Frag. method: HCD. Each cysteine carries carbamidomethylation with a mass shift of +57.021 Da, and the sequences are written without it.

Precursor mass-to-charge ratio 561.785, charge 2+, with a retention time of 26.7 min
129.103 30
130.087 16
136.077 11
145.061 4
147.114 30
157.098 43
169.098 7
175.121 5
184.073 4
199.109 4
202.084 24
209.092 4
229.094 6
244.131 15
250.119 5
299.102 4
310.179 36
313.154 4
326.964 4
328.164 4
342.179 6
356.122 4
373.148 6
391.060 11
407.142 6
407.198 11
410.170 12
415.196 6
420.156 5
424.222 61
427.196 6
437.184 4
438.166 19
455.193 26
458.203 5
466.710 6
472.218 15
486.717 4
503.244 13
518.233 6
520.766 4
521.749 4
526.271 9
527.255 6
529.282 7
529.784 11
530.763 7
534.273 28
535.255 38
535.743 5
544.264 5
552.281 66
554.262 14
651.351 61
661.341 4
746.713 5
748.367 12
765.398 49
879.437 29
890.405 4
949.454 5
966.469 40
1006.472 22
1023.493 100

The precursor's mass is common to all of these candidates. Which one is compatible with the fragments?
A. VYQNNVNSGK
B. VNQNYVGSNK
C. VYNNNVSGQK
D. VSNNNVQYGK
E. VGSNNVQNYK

VGSNNVQNYK (E). Compare the matched b and y ions: 2 for A, 3 for B, 2 for C, 3 for D and 12 for E.

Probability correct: 99%
Fragment annotation:
a2 129.103
y1-NH3 130.087
immonium Y 136.077
GS internal 145.061
y1 147.114
b2 157.098
SN-H2O internal 184.073
SN internal 202.084
NN internal 229.094
b3 244.131
y2 310.179
NNV internal 328.164
NVQ internal 342.179
GSNN internal 373.148
y3-NH3 407.198
SNNV internal 415.196
y3 424.222
b5-NH3 455.193
b5 472.218
y9-H2O++ 503.244
y4-H2O 534.273
y4-NH3 535.255
y4 552.281
b6-NH3 554.262
y5 651.351
y6-NH3 748.367
y6 765.398
y7 879.437
y8 966.469
y9-NH3 1006.472
y9 1023.493